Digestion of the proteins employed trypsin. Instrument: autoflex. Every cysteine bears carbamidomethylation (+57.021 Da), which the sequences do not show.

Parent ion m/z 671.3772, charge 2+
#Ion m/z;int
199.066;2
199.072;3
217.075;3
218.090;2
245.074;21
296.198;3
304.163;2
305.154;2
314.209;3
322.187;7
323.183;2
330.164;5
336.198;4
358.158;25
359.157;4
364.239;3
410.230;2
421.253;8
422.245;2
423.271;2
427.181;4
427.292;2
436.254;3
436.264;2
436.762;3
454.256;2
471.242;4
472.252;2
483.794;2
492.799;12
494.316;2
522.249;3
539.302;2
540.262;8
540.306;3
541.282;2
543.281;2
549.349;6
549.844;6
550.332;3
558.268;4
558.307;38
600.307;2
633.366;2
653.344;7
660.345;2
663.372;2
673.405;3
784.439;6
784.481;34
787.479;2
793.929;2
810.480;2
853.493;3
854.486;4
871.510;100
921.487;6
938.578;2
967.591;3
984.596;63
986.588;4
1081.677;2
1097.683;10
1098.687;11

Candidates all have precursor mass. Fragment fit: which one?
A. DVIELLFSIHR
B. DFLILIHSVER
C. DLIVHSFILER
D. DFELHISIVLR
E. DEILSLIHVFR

Option: E; peptide: DEILSLIHVFR.

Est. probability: 0.99
Fragment annotation: 322.187 is y2, 421.253 is y3, 558.307 is y4, 336.198 is y5^2, 784.481 is y6, 871.510 is y7, 436.264 is y7^2, 984.596 is y8, 492.799 is y8^2, 1097.683 is y9, 549.349 is y9^2, 245.074 is b2, 358.158 is b3, 471.242 is b4, 558.268 is b5, 784.439 is b7, 921.487 is b8, 305.154 is y2-17, 541.282 is y4-17, 853.493 is y7-18, 854.486 is y7-17, 967.591 is y8-17, 483.794 is y8-18^2, 540.262 is b5-18, 653.344 is b6-18, 330.164 is a3, 427.292 is internal-ILSL, 1098.687 is y9 isotope